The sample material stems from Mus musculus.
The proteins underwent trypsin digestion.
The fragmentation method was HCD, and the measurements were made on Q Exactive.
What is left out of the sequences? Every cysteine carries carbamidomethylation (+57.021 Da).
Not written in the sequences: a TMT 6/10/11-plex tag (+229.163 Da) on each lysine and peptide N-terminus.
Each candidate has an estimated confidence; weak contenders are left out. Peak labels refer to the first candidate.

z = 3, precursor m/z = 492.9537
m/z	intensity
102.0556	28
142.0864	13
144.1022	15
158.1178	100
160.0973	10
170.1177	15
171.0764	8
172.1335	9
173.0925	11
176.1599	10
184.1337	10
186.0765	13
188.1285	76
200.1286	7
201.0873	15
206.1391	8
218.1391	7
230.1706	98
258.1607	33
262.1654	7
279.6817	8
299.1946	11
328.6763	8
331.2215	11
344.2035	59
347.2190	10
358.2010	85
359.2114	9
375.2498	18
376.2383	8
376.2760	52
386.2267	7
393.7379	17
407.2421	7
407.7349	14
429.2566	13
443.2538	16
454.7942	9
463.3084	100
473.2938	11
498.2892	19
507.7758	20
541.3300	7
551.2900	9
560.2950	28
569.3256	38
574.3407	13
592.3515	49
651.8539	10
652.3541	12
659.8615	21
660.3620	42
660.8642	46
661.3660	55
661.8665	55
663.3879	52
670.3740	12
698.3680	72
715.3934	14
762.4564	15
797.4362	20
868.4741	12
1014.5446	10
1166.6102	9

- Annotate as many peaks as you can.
  y1 +K = 376.2760 | y2 +S = 463.3084 | y3 +E = 592.3515 | y4 +A = 663.3879 | y5 +V = 762.4564 | b1 +E = 359.2114 | b2^2 +R = 258.1607 | b4 +AE = 715.3934 | b4^2 = 358.2010 | b5^2 +V = 407.7349 | b6^2 +A = 443.2538 | b7 +E = 1014.5446 | b7^2 = 507.7758 | b8^2 +S = 551.2900 | y3-H2O = 574.3407 | b2-NH3 = 498.2892 | b3-NH3 = 569.3256 | b4-NH3 = 698.3680 | b5-NH3 = 797.4362 | b6-NH3 = 868.4741 | a1 = 331.2215 | int(AE-CO) = 173.0925 | int(AE) = 201.0873 | E immonium = 102.0556 | intact tag = 230.1706

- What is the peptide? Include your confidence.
  ERAEVAESK
Confidence: high, 99%
Alternatives: none